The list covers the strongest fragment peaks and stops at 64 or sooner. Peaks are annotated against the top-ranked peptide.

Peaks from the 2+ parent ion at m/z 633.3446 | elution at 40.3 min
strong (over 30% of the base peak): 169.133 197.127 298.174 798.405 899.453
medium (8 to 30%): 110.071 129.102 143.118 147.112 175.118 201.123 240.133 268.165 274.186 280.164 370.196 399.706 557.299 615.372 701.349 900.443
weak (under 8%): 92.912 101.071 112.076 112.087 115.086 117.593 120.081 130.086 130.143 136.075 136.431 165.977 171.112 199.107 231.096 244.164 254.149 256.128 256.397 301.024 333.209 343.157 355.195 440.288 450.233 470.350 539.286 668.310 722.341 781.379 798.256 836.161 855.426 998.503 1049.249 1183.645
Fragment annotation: [(175.118, "y1 +R"), (274.186, "y2 +V"), (557.299, "y5 +PGE"), (701.349, "y7 +GS"), (798.405, "y8 +P"), (399.706, "y8++"), (899.453, "y9 +T"), (450.233, "y9++"), (171.112, "b2 +GL"), (268.165, "b3 +P"), (539.286, "y5-H2O"), (781.379, "y8-NH3"), (143.118, "a2"), (256.128, "internal TPG"), (280.164, "internal PVT-H2O"), (298.174, "internal PVT"), (343.157, "internal TPGS"), (355.195, "internal VTPG"), (112.087, "Imm-R-NH3")]
Best hit: GLPVTPGSPGEVR
ID confidence: 99%
Other possibilities: none in contention
Modifications: none
Chemical formula: C55H92N16O18
Precursor mass error: -2.3 ppm
Matched intensity: 47%
Species: Nitrospira moscoviensis
Residues whose order the peaks leave open: G1-L2, G7-S8, P9-E11

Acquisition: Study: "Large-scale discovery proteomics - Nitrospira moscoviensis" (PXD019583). Sample source (organism): Nitrospira moscoviensis. Sample conditions: run type: fraction series; strain: M-1; genome: NZ_CP011801.1; material: cells; medium: NOB mineral salts medium with nitrite; setting: membrane bioreactor, steady state; extract: soluble protein fraction, high pH reversed-phase fractionated; fraction: high pH fraction 3. The sample was digested using trypsin. Measurements were performed with Q Exactive as the instrument.